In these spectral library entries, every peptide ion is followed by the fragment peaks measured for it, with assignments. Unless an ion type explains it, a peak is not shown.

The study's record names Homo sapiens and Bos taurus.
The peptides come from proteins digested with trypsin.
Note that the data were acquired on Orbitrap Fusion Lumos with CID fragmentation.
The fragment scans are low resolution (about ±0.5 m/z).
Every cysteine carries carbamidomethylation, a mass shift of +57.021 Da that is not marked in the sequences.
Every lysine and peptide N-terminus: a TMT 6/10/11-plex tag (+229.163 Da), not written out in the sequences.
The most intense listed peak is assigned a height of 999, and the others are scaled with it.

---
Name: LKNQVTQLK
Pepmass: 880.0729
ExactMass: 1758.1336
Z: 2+
mzs: [376.2, 489.2, 490.3, 521.2, 600.3, 617.3, 700.4, 709.1, 718.4, 719.4, 814.4, 817.4, 871.2, 942.4, 943.4, 1041.5, 1142.7, 1143.5, 1270.6, 1271.5]
intensities: [999, 805, 228, 302, 211, 568, 406, 680, 792, 241, 448, 365, 696, 474, 294, 552, 373, 280, 554, 241]
ion: ["y1", "y2", "y2 iso1", "y7-H2O²⁺ or b5²⁺", "y3-NH3", "y3", "b2 or y4-H2O", "y8²⁺", "y4", "y4 iso1", "b3", "y5", "prec-H2O²⁺", "b4", "b4 iso1", "y7-H2O or b5", "b6", "b6 iso1", "b7", "b7 iso1"]
Confidence: high